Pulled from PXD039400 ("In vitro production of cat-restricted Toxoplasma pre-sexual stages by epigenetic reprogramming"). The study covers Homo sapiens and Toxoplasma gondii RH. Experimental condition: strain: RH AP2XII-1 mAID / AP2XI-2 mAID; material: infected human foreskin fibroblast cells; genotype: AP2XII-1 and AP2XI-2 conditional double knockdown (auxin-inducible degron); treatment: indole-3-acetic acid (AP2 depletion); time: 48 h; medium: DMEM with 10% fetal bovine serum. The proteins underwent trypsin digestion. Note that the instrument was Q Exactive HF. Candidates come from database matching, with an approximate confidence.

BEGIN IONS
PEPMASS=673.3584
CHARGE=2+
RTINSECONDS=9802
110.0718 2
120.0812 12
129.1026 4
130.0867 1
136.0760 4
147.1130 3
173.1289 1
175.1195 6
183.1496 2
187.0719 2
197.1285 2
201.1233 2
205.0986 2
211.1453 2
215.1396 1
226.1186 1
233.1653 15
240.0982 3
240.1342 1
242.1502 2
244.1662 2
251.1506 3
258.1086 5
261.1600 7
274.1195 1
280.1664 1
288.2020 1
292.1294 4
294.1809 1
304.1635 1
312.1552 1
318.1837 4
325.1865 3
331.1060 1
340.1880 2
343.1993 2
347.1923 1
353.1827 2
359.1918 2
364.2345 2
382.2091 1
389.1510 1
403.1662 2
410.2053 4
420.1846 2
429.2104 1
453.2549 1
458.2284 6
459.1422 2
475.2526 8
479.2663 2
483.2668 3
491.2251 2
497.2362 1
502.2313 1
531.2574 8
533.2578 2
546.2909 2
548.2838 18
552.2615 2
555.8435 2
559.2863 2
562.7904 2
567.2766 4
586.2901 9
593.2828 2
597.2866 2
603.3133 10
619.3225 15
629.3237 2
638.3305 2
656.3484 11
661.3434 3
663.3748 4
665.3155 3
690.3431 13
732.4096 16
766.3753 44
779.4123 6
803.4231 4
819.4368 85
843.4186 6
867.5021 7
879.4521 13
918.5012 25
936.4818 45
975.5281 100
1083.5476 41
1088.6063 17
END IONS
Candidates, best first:
- EGALGVSLAPFER [0.99]
Molecular formula: C60H96N16O19 | Theoretical neutral mass: 1344.7038 Da | Precursor error: -1.1 ppm | Backbone bonds with an ion: 10 of 12 | Protein match: Uncharacterized protein (BN1205_045640, V4ZLM3) | Protein positions: 570-582 | Residues whose order the peaks leave open: E1-G2, P10-F11
Interpreted peaks: 120.0812 = imm F | 173.1289 = internal SL-CO | 175.1195 = y1 | 187.0719 = b2 | 201.1233 = internal SL | 240.0982 = b3-H2O | 242.1502 = internal GAL | 258.1086 = b3 | 304.1635 = y2 | 353.1827 = b4-H2O | 410.2053 = b5-H2O | 479.2663 = y9-H2O 2+ | 531.2574 = y4-NH3 | 548.2838 = y4 | 619.3225 = y5 | 732.4096 = y6 | 819.4368 = y7 | 918.5012 = y8 | 975.5281 = y9 | 1088.6063 = y10